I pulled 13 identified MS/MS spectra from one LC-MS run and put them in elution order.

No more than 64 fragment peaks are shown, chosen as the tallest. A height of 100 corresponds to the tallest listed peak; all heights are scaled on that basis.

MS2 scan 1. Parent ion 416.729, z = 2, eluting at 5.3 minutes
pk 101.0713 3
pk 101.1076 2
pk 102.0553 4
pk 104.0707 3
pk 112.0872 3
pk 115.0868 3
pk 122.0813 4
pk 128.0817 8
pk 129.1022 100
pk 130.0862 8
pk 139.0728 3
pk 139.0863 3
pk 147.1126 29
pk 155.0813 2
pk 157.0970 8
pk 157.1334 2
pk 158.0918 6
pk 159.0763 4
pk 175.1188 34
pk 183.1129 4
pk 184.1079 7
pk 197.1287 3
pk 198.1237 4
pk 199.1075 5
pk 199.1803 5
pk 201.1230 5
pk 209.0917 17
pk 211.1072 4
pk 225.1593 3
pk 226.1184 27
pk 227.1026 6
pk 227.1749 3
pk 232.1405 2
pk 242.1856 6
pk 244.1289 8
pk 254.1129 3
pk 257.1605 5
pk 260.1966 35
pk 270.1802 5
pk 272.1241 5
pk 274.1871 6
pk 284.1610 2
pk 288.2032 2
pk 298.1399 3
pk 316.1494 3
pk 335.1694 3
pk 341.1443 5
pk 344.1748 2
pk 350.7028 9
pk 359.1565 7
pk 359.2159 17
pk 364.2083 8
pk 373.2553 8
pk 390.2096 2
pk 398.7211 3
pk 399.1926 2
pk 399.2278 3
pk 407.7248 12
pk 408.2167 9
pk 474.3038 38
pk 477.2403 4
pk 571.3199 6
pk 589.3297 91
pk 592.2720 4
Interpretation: DKDTVVR
Match confidence: firm, 99%
Lower-ranked matches: none in contention
Calculated monoisotopic mass: 831.4450 Da
Matched intensity: 49%
Backbone bonds with an ion: 6 of 6
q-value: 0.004
Residues whose order the peaks leave open: none
Fragment assignments:
  101.1076 imm. K
  112.0872 imm. R-NH3
  158.0918 y1-NH3
  175.1188 y1
  183.1129 internal-TV-H2O
  201.1230 internal-TV
  226.1184 b2-H2O
  227.1026 b2-NH3
  244.1289 b2
  257.1605 y2-NH3
  274.1871 y2
  298.1399 internal-DTV-H2O
  316.1494 internal-DTV
  341.1443 b3-H2O
  350.7028 y6-NH3^2
  359.1565 b3
  359.2159 y6^2
  373.2553 y3
  407.7248 precursor-H2O^2
  408.2167 precursor-NH3^2
  474.3038 y4
  571.3199 y5-H2O
  589.3297 y5

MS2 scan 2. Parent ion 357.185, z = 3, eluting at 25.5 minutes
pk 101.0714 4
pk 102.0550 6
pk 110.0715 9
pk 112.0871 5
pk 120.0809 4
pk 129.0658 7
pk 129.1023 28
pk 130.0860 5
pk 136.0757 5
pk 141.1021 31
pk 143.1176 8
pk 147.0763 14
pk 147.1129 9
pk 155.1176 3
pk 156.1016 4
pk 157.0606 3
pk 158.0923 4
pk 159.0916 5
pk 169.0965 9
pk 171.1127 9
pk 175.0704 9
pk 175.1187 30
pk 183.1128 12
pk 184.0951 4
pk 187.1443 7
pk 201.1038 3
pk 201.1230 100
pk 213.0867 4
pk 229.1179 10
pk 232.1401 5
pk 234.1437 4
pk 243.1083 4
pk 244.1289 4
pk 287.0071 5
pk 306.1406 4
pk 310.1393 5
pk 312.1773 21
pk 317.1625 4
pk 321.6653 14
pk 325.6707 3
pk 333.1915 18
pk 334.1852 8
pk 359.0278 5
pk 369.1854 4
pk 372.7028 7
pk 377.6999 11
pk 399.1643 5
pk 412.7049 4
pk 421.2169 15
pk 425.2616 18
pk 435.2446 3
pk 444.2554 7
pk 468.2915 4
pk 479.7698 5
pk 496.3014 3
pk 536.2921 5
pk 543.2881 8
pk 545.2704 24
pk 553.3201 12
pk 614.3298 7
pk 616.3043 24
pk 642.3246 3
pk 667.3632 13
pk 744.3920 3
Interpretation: DLSSNQLHR
Match confidence: firm, 99%
Lower-ranked matches: none in contention
Calculated monoisotopic mass: 1068.5312 Da
Matched intensity: 48%
Backbone bonds with an ion: 7 of 8
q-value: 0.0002
Protein's organism: Marchantia polymorpha
Residues whose order the peaks leave open: D1-L2
Fragment assignments:
  101.0714 imm. Q
  110.0715 imm. H
  112.0871 imm. R-NH3
  147.0763 internal-SS-CO
  157.0606 internal-SS-H2O
  158.0923 y1-NH3
  175.0704 internal-SS
  175.1187 y1
  201.1230 a2
  229.1179 b2
  243.1083 internal-NQ
  312.1773 y2
  325.6707 y5-NH3^2
  334.1852 y5^2
  369.1854 y6-NH3^2
  377.6999 y6^2
  412.7049 y7-NH3^2
  421.2169 y7^2
  425.2616 y3
  536.2921 y4-NH3
  553.3201 y4
  667.3632 y5

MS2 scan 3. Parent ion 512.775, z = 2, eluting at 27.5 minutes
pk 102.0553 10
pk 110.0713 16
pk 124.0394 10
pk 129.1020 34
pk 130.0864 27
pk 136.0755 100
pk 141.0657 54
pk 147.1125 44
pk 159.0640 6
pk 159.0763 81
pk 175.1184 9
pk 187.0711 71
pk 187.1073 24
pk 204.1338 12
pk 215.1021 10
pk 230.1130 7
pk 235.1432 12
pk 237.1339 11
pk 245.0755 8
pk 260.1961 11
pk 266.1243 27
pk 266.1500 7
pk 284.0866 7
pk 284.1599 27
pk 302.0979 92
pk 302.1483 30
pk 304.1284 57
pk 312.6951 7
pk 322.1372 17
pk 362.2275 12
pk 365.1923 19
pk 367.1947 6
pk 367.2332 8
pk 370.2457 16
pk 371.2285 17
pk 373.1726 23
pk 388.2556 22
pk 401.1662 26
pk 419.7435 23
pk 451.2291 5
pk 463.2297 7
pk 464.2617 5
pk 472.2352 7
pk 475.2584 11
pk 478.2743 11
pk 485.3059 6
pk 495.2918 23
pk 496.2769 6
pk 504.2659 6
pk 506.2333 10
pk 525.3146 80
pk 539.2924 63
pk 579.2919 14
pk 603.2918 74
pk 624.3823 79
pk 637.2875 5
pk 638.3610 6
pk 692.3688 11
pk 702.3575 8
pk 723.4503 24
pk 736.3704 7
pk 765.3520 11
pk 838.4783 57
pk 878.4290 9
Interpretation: GEDVVHQLK
Match confidence: firm, 99%
Lower-ranked matches: none in contention
Calculated monoisotopic mass: 1023.5349 Da
Matched intensity: 61%
Backbone bonds with an ion: 7 of 8
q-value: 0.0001
Protein's organism: Marchantia polymorpha
Residues whose order the peaks leave open: G1-E2
Fragment assignments:
  102.0553 imm. E
  110.0713 imm. H
  129.1020 y1-H2O
  130.0864 y1-NH3
  147.1125 y1
  159.0763 a2
  187.0711 b2
  187.1073 internal-DV-CO
  215.1021 internal-DV
  237.1339 internal-VH
  245.0755 internal-ED
  260.1961 y2
  266.1243 internal-HQ
  284.0866 b3-H2O
  302.0979 b3
  312.6951 y5^2
  362.2275 y6^2
  365.1923 internal-VHQ
  370.2457 y3-H2O
  371.2285 y3-NH3
  373.1726 a4
  388.2556 y3
  401.1662 b4
  419.7435 y7^2
  451.2291 internal-DVVH
  464.2617 internal-VVHQ
  475.2584 y8-H2O^2
  478.2743 internal-VHQL
  504.2659 precursor-NH3^2
  525.3146 y4
  624.3823 y5
  637.2875 b6
  723.4503 y6
  765.3520 b7
  838.4783 y7
  878.4290 b8

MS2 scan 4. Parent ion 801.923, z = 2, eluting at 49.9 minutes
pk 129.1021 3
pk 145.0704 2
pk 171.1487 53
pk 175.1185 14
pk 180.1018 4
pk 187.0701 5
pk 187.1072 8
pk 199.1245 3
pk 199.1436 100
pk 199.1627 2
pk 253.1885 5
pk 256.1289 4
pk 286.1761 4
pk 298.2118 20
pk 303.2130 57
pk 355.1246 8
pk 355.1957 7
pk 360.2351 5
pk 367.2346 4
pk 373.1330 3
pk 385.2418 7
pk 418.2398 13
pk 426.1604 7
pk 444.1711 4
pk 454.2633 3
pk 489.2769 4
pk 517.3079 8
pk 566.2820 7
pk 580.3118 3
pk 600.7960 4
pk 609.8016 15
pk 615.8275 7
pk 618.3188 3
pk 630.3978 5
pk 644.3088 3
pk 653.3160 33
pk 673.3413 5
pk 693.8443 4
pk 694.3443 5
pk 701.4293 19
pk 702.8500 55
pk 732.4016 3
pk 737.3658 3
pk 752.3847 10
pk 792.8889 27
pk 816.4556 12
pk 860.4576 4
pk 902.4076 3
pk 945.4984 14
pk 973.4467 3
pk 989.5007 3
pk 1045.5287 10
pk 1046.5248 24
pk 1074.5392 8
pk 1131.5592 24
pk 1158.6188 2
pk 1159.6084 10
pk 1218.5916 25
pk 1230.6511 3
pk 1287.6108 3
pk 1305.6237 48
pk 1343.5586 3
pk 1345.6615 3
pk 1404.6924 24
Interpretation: VVVSSGEEDALVDKR
Match confidence: firm, 99%
Lower-ranked matches: none in contention
Calculated monoisotopic mass: 1601.8261 Da
Matched intensity: 78%
Backbone bonds with an ion: 14 of 14
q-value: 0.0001
Residues whose order the peaks leave open: none
Fragment assignments:
  171.1487 a2
  175.1185 y1
  187.0701 internal-GE
  187.1072 internal-VS
  199.1436 b2
  286.1761 internal-VVS
  298.2118 b3
  303.2130 y2
  367.2346 b4-H2O
  385.2418 b4
  418.2398 y3
  454.2633 b5-H2O
  517.3079 y4
  566.2820 y10^2
  600.7960 y11-H2O^2
  609.8016 y11^2
  630.3978 y5
  644.3088 y12-H2O^2
  653.3160 y12^2
  693.8443 y13-H2O^2
  694.3443 y13-H2O^2+i
  701.4293 y6
  702.8500 y13^2
  752.3847 y14^2
  816.4556 y7
  902.4076 b9
  945.4984 y8
  973.4467 b10
  1074.5392 y9
  1131.5592 y10
  1218.5916 y11
  1287.6108 y12-H2O
  1305.6237 y12
  1404.6924 y13

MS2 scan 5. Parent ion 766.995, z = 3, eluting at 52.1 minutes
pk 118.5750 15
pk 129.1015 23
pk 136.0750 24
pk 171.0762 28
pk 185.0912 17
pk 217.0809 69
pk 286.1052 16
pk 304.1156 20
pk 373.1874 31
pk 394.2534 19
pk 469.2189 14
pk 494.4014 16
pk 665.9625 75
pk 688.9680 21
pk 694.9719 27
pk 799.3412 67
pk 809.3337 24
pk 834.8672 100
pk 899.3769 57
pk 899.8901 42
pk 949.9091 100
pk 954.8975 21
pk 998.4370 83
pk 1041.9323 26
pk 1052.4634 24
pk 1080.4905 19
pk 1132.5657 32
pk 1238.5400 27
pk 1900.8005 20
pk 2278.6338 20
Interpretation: TDSPTEASSGQWDKEESSMAR
Match confidence: firm, 99%
Lower-ranked matches: none in contention
Calculated monoisotopic mass: 2297.9706 Da
Matched intensity: 67%
Backbone bonds with an ion: 10 of 20
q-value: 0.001
Protein's organism: Marchantia polymorpha
Residues whose order the peaks leave open: T1-D2, S8-Q11, E15-R21
Fragment assignments:
  185.0912 internal-SP
  217.0809 b2
  286.1052 b3-H2O
  304.1156 b3
  469.2189 y8^2
  665.9625 y18^3
  694.9719 y19^3
  799.3412 y14^2
  809.3337 y7
  834.8672 y15^2
  899.3769 y16^2
  949.9091 y17^2
  998.4370 y18^2
  1052.4634 y9
  1238.5400 y10

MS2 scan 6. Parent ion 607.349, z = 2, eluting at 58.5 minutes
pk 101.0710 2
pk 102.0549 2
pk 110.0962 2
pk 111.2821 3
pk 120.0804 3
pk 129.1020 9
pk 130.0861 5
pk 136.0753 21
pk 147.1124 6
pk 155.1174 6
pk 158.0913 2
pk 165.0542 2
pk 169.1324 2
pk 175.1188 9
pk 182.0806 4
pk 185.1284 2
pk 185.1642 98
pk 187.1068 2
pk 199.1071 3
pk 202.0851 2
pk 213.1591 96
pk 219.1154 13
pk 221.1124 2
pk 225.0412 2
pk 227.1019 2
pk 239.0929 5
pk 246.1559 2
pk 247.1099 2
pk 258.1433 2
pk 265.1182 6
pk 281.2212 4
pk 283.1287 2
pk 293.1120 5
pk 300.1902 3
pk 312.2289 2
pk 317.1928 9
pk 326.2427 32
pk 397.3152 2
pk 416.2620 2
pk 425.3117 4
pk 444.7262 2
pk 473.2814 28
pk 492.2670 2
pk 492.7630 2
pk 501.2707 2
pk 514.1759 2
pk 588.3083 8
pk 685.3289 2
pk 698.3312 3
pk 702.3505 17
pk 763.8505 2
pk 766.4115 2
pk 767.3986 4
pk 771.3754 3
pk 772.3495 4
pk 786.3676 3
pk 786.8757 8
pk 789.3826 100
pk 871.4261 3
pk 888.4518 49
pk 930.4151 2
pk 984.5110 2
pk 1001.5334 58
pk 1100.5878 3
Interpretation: LVLVSNDGVAAR
Match confidence: firm, 99%
Lower-ranked matches: none in contention
Calculated monoisotopic mass: 1212.6826 Da
Matched intensity: 79%
Backbone bonds with an ion: 10 of 11
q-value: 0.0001
Protein's organism: Marchantia polymorpha
Residues whose order the peaks leave open: L1-V2
Fragment assignments:
  158.0913 y1-NH3
  175.1188 y1
  185.1642 a2
  187.1068 internal-VS
  213.1591 b2
  246.1559 y2
  300.1902 internal-LVS
  312.2289 internal-VLV
  317.1928 y3
  326.2427 b3
  397.3152 a4
  416.2620 y4
  425.3117 b4
  444.7262 y9^2
  473.2814 y5
  492.2670 y10-H2O^2
  501.2707 y10^2
  588.3083 y6
  685.3289 y7-NH3
  702.3505 y7
  771.3754 y8-H2O
  772.3495 y8-NH3
  789.3826 y8
  871.4261 y9-NH3
  888.4518 y9
  984.5110 y10-NH3
  1001.5334 y10

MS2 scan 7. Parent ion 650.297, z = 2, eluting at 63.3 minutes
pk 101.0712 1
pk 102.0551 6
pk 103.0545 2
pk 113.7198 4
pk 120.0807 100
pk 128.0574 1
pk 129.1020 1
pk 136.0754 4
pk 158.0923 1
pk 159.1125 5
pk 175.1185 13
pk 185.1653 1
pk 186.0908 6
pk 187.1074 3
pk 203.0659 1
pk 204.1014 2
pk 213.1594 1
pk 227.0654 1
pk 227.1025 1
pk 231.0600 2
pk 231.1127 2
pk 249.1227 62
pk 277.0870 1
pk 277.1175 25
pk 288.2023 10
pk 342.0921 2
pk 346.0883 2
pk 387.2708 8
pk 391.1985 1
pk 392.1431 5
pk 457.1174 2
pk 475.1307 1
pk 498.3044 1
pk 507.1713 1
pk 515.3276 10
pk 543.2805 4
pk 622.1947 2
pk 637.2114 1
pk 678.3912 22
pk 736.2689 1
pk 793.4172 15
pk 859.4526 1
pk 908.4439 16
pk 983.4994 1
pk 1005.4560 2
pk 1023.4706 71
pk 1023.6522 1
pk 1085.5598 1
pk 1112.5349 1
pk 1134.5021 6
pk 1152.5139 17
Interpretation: FEDDDYQVLR
Match confidence: firm, 99%
Lower-ranked matches: none in contention
Calculated monoisotopic mass: 1298.5779 Da
Matched intensity: 90%
Backbone bonds with an ion: 9 of 9
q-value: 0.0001
Protein's organism: Marchantia polymorpha
Residues whose order the peaks leave open: none
Fragment assignments:
  101.0712 imm. Q
  102.0551 imm. E
  120.0807 imm. F
  136.0754 imm. Y
  158.0923 y1-NH3
  175.1185 y1
  185.1653 internal-VL-CO
  203.0659 internal-DD-CO
  213.1594 internal-VL
  231.0600 internal-DD
  249.1227 a2
  277.1175 b2
  288.2023 y2
  346.0883 internal-DDD
  387.2708 y3
  391.1985 internal-YQV
  392.1431 b3
  475.1307 internal-EDDD
  498.3044 y4-NH3
  507.1713 b4
  515.3276 y4
  622.1947 b5
  678.3912 y5
  793.4172 y6
  908.4439 y7
  1005.4560 y8-H2O
  1023.4706 y8
  1134.5021 y9-H2O
  1152.5139 y9

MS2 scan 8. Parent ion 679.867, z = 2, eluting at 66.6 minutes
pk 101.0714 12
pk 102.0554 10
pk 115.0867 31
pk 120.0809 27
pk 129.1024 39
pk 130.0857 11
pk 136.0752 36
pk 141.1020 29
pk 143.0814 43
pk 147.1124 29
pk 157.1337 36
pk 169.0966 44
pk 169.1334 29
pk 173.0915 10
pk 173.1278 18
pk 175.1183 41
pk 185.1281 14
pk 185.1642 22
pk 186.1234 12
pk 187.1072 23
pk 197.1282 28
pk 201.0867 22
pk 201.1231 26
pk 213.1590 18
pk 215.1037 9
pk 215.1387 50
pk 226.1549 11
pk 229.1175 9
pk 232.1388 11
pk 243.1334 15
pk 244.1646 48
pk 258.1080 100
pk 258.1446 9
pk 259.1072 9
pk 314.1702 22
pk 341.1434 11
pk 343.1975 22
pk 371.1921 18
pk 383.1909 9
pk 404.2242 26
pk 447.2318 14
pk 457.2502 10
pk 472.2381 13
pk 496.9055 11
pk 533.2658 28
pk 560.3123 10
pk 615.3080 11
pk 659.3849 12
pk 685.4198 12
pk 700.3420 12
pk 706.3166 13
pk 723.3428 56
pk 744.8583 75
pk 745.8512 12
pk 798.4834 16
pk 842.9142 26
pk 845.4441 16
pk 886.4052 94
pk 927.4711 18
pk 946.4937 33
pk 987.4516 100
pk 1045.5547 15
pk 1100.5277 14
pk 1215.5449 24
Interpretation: AEIVTDAVLSQGR
Match confidence: good, 90%
Lower-ranked matches: none in contention
Calculated monoisotopic mass: 1357.7201 Da
Matched intensity: 15%
Backbone bonds with an ion: 9 of 12
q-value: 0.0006
Residues whose order the peaks leave open: A1-E2, D6-A7, S10-Q11
Fragment assignments:
  101.0714 imm. Q
  102.0554 imm. E
  173.0915 a2
  175.1183 y1
  201.0867 b2
  232.1388 y2
  314.1702 b3
  447.2318 y4
  560.3123 y5
  659.3849 y6
  700.3420 b7
  845.4441 y8
  946.4937 y9
  1045.5547 y10

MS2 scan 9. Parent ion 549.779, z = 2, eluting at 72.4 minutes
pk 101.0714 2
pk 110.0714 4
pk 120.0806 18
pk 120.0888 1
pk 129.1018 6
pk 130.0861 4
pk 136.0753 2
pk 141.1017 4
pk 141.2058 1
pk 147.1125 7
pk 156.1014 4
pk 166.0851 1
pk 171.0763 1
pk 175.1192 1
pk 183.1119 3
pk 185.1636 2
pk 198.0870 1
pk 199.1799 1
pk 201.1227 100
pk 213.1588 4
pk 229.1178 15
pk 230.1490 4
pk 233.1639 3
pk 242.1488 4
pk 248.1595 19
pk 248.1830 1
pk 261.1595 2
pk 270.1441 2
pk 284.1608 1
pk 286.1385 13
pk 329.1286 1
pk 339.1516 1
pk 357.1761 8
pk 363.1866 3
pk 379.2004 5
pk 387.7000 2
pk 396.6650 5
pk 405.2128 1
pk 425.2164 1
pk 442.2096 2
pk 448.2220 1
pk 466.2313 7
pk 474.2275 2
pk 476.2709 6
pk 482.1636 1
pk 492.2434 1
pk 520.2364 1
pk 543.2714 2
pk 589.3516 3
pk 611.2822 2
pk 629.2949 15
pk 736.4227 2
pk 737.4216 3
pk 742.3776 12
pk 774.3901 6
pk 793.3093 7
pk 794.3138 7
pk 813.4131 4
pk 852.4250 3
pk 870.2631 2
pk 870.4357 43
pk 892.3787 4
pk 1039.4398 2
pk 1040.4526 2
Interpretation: DIGAIYSMTK
Match confidence: firm, 99%
Lower-ranked matches: none in contention
Calculated monoisotopic mass: 1097.5427 Da
Matched intensity: 69%
Backbone bonds with an ion: 8 of 9
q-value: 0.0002
Protein's organism: Marchantia polymorpha
Residues whose order the peaks leave open: D1-I2
Fragment assignments:
  129.1018 y1-H2O
  130.0861 y1-NH3
  136.0753 imm. Y
  147.1125 y1
  201.1227 a2
  229.1178 b2
  230.1490 y2-H2O
  242.1488 internal-IGA
  248.1595 y2
  286.1385 b3
  357.1761 b4
  379.2004 y3
  405.2128 internal-GAIY
  448.2220 y4-H2O
  466.2313 y4
  611.2822 y5-H2O
  629.2949 y5
  742.3776 y6
  813.4131 y7
  852.4250 y8-H2O
  870.4357 y8

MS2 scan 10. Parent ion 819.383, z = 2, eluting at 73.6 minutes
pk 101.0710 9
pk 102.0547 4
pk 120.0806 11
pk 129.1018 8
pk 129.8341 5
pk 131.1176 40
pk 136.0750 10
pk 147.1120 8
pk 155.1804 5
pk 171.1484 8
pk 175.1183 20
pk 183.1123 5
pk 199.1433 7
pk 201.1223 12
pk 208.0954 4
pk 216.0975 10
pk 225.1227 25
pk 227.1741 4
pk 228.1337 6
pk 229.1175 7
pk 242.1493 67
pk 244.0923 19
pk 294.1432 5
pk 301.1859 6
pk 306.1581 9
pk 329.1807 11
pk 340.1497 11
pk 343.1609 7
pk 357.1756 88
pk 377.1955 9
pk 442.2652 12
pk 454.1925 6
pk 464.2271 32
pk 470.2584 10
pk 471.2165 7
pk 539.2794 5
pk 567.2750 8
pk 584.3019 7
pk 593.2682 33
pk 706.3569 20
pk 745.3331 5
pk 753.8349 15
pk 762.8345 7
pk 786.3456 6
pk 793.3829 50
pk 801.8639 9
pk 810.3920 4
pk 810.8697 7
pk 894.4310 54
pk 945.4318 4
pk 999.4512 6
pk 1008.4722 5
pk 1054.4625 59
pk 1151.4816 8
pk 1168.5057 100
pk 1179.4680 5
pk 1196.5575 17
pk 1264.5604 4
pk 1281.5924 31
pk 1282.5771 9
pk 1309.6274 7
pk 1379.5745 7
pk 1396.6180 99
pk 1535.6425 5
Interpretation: LQDLNC[Carbamidomethyl]TSIESAMR
Match confidence: firm, 99%
Lower-ranked matches: none in contention
Calculated monoisotopic mass: 1636.7549 Da
Matched intensity: 80%
Backbone bonds with an ion: 13 of 13
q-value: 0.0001
Protein's organism: Marchantia polymorpha
Residues whose order the peaks leave open: none
Fragment assignments:
  101.0710 imm. Q
  102.0547 imm. E
  175.1183 y1
  183.1123 internal-SI-H2O
  201.1223 internal-SI
  216.0975 internal-QD-CO
  225.1227 b2-NH3
  228.1337 internal-LN
  229.1175 internal-DL
  242.1493 b2
  244.0923 internal-QD
  306.1581 y2
  329.1807 a3
  340.1497 b3-NH3
  343.1609 internal-DLN
  357.1756 b3
  377.1955 y3
  442.2652 a4
  464.2271 y4
  470.2584 b4
  471.2165 internal-QDLN
  567.2750 b5-NH3
  584.3019 b5
  593.2682 y5
  706.3569 y6
  753.8349 y13-H2O^2
  762.8345 y13^2
  793.3829 y7
  810.8697 precursor-NH3^2
  894.4310 y8
  1054.4625 y9
  1151.4816 y10-NH3
  1168.5057 y10
  1264.5604 y11-NH3
  1281.5924 y11
  1396.6180 y12

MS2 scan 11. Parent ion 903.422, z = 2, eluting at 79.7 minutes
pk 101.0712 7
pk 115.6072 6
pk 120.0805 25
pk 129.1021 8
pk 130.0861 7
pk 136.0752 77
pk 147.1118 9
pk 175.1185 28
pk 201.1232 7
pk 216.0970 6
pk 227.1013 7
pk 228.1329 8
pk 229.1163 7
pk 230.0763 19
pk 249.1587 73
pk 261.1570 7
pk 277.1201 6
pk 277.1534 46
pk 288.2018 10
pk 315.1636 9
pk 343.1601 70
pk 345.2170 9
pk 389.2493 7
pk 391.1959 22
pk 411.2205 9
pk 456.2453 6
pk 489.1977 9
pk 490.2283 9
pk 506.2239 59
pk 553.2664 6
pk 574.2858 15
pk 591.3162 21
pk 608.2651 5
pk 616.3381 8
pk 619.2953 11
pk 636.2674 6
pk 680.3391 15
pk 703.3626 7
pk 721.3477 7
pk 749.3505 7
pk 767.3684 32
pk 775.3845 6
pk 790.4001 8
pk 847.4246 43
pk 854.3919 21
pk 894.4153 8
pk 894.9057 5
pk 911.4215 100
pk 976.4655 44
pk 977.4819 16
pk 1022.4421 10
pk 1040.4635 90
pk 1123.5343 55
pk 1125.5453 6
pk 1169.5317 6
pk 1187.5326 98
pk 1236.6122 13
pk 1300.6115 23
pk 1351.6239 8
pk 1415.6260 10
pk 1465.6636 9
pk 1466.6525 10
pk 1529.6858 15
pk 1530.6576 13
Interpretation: YLNDLFEGSSGSM[Oxidation]TLR
Match confidence: firm, 99%
Lower-ranked matches: none in contention
Calculated monoisotopic mass: 1804.8302 Da
Matched intensity: 82%
Backbone bonds with an ion: 12 of 15
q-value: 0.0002
Residues whose order the peaks leave open: Y1-L2, G11-M13
Fragment assignments:
  120.0805 imm. F
  136.0752 imm. Y
  175.1185 y1
  201.1232 internal-DL-CO
  228.1329 internal-LN
  229.1163 internal-DL
  230.0763 internal-ND
  249.1587 a2
  261.1570 internal-LF
  277.1534 b2
  288.2018 y2
  343.1601 internal-LND
  389.2493 y3
  391.1959 b3
  456.2453 internal-LNDL
  489.1977 b4-NH3
  490.2283 internal-NDLF
  506.2239 b4
  616.3381 y6-CH4SO
  680.3391 y6
  749.3505 b6-NH3
  767.3684 y7
  790.4001 y8-CH4SO
  847.4246 y9-CH4SO
  854.3919 y8
  894.4153 precursor-H2O^2
  894.9057 precursor-NH3^2
  911.4215 y9
  976.4655 y10-CH4SO
  1022.4421 b9-NH3
  1040.4635 y10
  1123.5343 y11-CH4SO
  1187.5326 y11
  1236.6122 y12-CH4SO
  1300.6115 y12
  1529.6858 y14

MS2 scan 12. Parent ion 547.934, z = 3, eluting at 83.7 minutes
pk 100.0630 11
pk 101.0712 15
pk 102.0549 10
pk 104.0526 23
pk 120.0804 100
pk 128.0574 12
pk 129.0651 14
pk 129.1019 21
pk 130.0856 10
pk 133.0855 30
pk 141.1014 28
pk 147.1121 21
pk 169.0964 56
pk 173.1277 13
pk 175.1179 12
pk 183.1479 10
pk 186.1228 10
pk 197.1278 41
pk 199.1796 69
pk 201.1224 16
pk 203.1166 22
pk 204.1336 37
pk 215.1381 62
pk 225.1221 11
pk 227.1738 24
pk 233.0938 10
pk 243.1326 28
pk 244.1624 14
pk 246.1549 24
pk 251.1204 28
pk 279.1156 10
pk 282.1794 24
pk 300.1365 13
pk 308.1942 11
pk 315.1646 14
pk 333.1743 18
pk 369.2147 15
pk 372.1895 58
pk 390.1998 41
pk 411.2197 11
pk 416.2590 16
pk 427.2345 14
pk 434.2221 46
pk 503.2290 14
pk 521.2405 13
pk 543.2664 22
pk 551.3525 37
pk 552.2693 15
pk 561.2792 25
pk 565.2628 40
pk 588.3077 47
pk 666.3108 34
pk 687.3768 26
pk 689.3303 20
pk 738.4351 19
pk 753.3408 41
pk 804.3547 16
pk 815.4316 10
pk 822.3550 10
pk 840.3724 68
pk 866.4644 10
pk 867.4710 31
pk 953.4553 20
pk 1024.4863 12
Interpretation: EIFMPALSSTMTEGK
Match confidence: firm, 99%
Lower-ranked matches: none in contention
Calculated monoisotopic mass: 1640.7790 Da
Matched intensity: 64%
Backbone bonds with an ion: 13 of 14
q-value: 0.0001
Residues whose order the peaks leave open: E1-I2
Fragment assignments:
  102.0549 a1
  104.0526 imm. M
  120.0804 imm. F
  129.1019 y1-H2O
  130.0856 y1-NH3
  141.1014 internal-PA-CO
  147.1121 y1
  169.0964 internal-PA
  173.1277 internal-LS-CO
  186.1228 y2-H2O
  201.1224 internal-LS
  204.1336 y2
  215.1381 a2
  225.1221 b2-H2O
  233.0938 internal-TM
  243.1326 b2
  251.1204 internal-FM-CO
  279.1156 internal-FM
  282.1794 internal-PAL
  300.1365 internal-MPA
  315.1646 y3-H2O
  333.1743 y3
  372.1895 b3-H2O
  390.1998 b3
  434.2221 y4
  503.2290 b4-H2O
  521.2405 b4
  552.2693 y11-H2O^2
  561.2792 y11^2
  565.2628 y5
  666.3108 y6
  689.3303 b6
  753.3408 y7
  822.3550 y8-H2O
  840.3724 y8
  953.4553 y9
  1024.4863 y10

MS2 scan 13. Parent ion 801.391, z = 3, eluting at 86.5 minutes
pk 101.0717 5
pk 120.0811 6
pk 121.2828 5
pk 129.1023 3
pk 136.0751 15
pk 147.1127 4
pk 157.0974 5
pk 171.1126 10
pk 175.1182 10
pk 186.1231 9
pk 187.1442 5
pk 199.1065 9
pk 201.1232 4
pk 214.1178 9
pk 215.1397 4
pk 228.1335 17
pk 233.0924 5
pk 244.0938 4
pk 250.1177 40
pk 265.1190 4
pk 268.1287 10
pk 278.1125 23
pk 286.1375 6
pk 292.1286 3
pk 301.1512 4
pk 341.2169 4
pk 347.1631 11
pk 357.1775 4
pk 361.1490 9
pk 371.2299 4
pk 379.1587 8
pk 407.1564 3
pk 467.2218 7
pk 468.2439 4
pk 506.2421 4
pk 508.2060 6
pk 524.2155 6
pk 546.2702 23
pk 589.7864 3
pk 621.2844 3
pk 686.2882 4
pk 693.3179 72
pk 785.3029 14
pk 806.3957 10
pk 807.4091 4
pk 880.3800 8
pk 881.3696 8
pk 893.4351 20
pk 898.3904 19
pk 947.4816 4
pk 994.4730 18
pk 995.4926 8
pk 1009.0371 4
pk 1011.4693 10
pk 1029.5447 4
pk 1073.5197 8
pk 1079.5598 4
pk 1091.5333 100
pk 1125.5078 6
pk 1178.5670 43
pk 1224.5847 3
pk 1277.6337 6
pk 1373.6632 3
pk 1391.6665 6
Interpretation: NYTYQDIINVSPTSLPEYER
Match confidence: firm, 99%
Lower-ranked matches: none in contention
Calculated monoisotopic mass: 2401.1438 Da
Matched intensity: 87%
Backbone bonds with an ion: 14 of 19
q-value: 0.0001
Residues whose order the peaks leave open: N1-Y2, Y4-D6, P16-E17, Y18-E19
Fragment assignments:
  101.0717 imm. Q
  136.0751 imm. Y
  171.1126 internal-PT-CO
  175.1182 y1
  186.1231 internal-NV-CO
  199.1065 internal-PT
  201.1232 internal-SL
  214.1178 internal-NV
  228.1335 internal-IN
  244.0938 internal-QD
  250.1177 a2
  265.1190 internal-YT
  268.1287 internal-SPT-H2O
  278.1125 b2
  286.1375 internal-SPT
  292.1286 internal-YQ
  301.1512 internal-NVS
  341.2169 internal-IIN
  347.1631 y5^2
  357.1775 internal-QDI
  361.1490 b3-H2O
  379.1587 b3
  407.1564 internal-YQD
  467.2218 y3
  524.2155 b4-H2O
  546.2702 y9^2
  589.7864 y10^2
  693.3179 y5
  785.3029 b6
  806.3957 y6
  880.3800 b7-H2O
  881.3696 b7-NH3
  893.4351 y7
  898.3904 b7
  994.4730 y8
  1011.4693 b8
  1073.5197 y9-H2O
  1091.5333 y9
  1125.5078 b9
  1178.5670 y10
  1224.5847 b10
  1277.6337 y11
  1373.6632 y12-H2O
  1391.6665 y12

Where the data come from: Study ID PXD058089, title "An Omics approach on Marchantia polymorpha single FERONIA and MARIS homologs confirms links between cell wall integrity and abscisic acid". Organism(s): Marchantia polymorpha. Enzymatic digestion was performed using trypsin. Instrument = Q Exactive Plus; fragmentation = HCD.